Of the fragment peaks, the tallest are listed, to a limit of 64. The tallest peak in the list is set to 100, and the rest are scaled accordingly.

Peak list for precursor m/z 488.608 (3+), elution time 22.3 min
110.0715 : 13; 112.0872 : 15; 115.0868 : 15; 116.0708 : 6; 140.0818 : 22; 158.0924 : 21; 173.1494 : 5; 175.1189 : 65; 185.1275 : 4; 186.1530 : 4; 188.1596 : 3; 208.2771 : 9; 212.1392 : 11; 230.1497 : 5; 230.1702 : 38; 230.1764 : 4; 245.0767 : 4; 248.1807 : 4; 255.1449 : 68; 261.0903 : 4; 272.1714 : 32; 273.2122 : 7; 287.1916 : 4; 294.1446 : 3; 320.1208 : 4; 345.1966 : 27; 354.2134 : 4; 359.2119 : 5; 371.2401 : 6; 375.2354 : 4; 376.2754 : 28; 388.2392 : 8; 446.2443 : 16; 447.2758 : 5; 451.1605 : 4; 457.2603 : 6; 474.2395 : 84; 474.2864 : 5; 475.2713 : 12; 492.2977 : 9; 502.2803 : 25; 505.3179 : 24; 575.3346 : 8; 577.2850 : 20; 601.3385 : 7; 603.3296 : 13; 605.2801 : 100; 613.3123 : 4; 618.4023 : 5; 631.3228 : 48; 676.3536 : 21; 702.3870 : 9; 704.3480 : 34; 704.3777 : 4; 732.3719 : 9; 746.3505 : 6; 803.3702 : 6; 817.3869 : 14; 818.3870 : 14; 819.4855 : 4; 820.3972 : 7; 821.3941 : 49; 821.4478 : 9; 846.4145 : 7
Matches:
1. [TMT6plex]-GTSQENIEK[TMT6plex], probability 0.90
Calculated monoisotopic mass: 1462.8033 Da; Protein match: Phytanoyl-CoA dioxygenase, peroxisomal (PHYH, O14832); Location: 294-302; Organism: Homo sapiens; Neutral mass: 1462.802 Da; Order not shown by the fragments: none
Fragment ions: {"y1": 376.2754, "y2": 505.3179, "y3": 618.4023, "b1": 287.1916, "b2": 388.2392, "b3": 475.2713, "b4": 603.3296, "b5": 732.3719, "b6": 846.4145, "b3-H2O": 457.2603, "a3": 447.2758, "a4": 575.3346, "a5": 704.3777, "tag ion": 230.1702}

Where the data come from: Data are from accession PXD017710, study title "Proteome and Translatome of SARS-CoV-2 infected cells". The biological source of the sample is Homo sapiens. Conditions of this sample: run type: fraction series; material: cells; fraction: 2. Protein digestion was performed with trypsin. MS/MS on Q Exactive HF, fragmentation by HCD.